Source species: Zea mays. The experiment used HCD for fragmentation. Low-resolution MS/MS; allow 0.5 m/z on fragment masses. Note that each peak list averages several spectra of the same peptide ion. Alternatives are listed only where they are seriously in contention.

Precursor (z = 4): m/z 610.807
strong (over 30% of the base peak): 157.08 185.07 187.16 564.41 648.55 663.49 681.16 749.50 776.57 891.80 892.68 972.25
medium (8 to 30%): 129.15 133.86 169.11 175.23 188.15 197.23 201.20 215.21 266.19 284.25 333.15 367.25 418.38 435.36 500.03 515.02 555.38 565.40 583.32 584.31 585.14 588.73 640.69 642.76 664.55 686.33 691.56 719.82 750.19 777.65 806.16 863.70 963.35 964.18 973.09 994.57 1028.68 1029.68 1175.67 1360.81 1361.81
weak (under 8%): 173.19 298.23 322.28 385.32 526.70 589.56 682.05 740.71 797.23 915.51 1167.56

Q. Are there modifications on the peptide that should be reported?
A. Yes (carbamidomethylation on C6).

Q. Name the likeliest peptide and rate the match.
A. SPVTIC[Carbamidomethyl]GDIHGQFHDLVELFR (high, 99%)

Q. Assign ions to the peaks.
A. 157.08 -> a2 or y1-18 | 175.23 -> y1 | 185.07 -> b2 | 266.19 -> b3-18 | 284.25 -> b3 | 322.28 -> y2 | 367.25 -> b4-18 | 385.32 -> b4 | 418.38 -> y3-17 | 435.36 -> y3 | 500.03 -> y12^3 | 515.02 -> y8^2 | 564.41 -> y4 | 565.40 -> y4 13C | 648.55 -> y16^3 | 663.49 -> y5 | 664.55 -> y5 13C | 681.16 -> y11^2 | 686.33 -> y17^3 | 719.82 -> y18^3 | 740.71 -> y12-18^2 | 749.50 -> y12^2 | 776.57 -> y6 | 777.65 -> y6 13C | 797.23 -> y13-18^2 | 806.16 -> y13^2 | 863.70 -> y14^2 | 891.80 -> y15^2 or y7 | 915.51 -> a9 | 972.25 -> y16^2 | 994.57 -> b18-18^2 | 1028.68 -> y8 | 1029.68 -> y8 13C | 1175.67 -> y9 | 1360.81 -> y11 | 1361.81 -> y11 13C

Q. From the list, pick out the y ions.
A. y1, y2, y3, y4, y5, y6, y8, y9, y11, y12, y13, y14, y16, y17 and y18.

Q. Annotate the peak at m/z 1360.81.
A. m/z 1360.81 is labelled y11, which refers to the last 11 residues (GQFHDLVELFR), charge 1+.